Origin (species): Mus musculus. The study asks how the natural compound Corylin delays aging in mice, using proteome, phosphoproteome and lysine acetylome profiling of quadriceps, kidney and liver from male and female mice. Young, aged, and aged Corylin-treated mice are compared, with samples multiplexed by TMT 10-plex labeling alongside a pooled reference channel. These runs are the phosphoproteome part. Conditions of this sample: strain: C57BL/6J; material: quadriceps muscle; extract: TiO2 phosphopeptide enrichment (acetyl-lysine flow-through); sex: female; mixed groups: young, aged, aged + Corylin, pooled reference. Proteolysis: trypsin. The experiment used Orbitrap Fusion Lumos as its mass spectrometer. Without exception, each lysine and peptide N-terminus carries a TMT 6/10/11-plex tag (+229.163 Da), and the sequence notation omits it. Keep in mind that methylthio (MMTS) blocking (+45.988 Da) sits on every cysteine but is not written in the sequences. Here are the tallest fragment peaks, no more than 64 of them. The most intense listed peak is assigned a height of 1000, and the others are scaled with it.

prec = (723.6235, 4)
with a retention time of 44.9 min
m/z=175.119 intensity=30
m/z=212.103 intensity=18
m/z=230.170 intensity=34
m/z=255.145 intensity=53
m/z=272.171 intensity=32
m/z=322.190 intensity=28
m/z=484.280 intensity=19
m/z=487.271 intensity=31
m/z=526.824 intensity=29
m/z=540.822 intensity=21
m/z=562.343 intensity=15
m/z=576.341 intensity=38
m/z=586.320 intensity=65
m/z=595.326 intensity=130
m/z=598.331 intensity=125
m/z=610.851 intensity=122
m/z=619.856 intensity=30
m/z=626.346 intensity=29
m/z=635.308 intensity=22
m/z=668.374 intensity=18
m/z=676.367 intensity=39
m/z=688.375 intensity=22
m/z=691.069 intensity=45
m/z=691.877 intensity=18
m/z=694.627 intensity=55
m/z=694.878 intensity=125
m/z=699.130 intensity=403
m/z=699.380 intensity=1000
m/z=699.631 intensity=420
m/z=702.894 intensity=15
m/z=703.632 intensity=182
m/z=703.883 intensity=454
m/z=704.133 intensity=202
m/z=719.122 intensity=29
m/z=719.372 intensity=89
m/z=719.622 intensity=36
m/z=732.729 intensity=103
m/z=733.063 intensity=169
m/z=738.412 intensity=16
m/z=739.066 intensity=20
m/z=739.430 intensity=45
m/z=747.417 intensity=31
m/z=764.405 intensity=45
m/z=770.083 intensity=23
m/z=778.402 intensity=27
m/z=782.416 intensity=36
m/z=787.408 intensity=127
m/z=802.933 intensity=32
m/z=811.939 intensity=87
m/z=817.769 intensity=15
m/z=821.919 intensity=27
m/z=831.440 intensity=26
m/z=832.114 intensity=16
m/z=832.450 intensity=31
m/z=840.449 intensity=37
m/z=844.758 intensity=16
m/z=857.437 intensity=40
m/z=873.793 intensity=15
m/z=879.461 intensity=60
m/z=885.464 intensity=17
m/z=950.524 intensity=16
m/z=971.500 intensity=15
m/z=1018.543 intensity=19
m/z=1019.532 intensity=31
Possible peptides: {"AADRLPNLAS[Phospho]PSAEGPPRPSPGTAPR": "75%", "AADRLPNLASPSAEGPPRPS[Phospho]PGTAPR": "10%", "AADRLPNLASPS[Phospho]AEGPPRPSPGTAPR": "10%"}
The doubt is over which residue is modified.
From protein: Target of Myb1 membrane trafficking protein (Tom1, O88746)
Observed mass: 2890.465 Da
Marked peaks, assuming the first:
y1 175.119
tag ion 230.170
y2-17 255.145
y2 272.171
b4(2+) 322.190
b7(2+) 484.280
b3 487.271
b8(2+) 540.822
b9(2+) 576.341
y12-18(2+) 586.320
y12(2+) 595.326
y6 598.331
b10-98(2+) 610.851
b4-17 626.346
precursor-98(4+) 699.130
precursor-98(4+) 13C 699.380
precursor-98(4+) 13C2 699.631
b12-98(2+) 702.894
precursor-18(4+) 719.122
precursor-17(4+) 719.372
precursor-17(4+) 13C 719.622
b13-98(2+) 738.412
b5-17 739.430
y8-18 764.405
b13-18(2+) 778.402
y8 782.416
b13(2+) 787.408
b14-98(2+) 802.933
y17-98(2+) 821.919
b15-98(2+) 831.440
y18-98(2+) 857.437
b7-17 950.524
y10-17 1018.543
y21-98(2+) 1019.532